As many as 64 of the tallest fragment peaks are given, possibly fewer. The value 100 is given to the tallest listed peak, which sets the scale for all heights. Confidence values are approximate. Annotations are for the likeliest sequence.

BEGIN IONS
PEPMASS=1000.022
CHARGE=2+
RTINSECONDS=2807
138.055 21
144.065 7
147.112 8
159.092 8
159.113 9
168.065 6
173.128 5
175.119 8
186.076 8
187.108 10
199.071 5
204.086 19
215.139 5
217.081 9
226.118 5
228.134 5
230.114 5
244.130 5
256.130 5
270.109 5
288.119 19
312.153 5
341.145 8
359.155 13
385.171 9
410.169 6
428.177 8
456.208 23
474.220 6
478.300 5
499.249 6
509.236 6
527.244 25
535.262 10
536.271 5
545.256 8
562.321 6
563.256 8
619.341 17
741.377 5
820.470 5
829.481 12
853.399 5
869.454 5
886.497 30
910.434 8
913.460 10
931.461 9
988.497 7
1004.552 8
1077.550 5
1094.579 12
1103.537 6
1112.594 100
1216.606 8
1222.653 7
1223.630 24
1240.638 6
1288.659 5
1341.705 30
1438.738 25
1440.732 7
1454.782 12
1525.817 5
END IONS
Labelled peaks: 147.112 [y(1) +K] | 562.321 [y(5)] | 619.341 [y(6) +G] | 829.481 [y(8) +PL] | 886.497 [y(9) +G] | 1112.594 [y(11) +PE] | 1341.705 [y(13) +TQ] | 1454.782 [y(14) +L] | 1525.817 [y(15) +A] | 187.108 [b(2) +SV] | 474.220 [b(5) +SEA] | 545.256 [b(6) +A] | 1094.579 [y(11)-H2O] | 1222.653 [y(12)-H2O] | 1223.630 [y(12)-NH3] | 256.130 [b(3)-H2O] | 385.171 [b(4)-H2O] | 456.208 [b(5)-H2O] | 527.244 [b(6)-H2O] | 741.377 [b(8)-H2O] | 159.113 [a(2)] | 199.071 [int SE-H2O] | 215.139 [int LT] | 217.081 [int SE] | 226.118 [int QP] | 230.114 [int TQ] | 270.109 [int SEA-H2O] | 288.119 [int SEA] | 359.155 [int SEAA]
Hits:
1. SVSEAALTQPEGPLGTNSLK (confidence 99%)
PTMs: none; Chemical formula: C85H143N23O32; Monoisotopic mass: 1998.0269 Da; Intensity explained: 61%

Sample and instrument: The sample originates from Ovis aries. Recorded for this sample: strain: hair sheep. Proteins were cut into peptides with trypsin. For these measurements the instrument was Q Exactive Plus.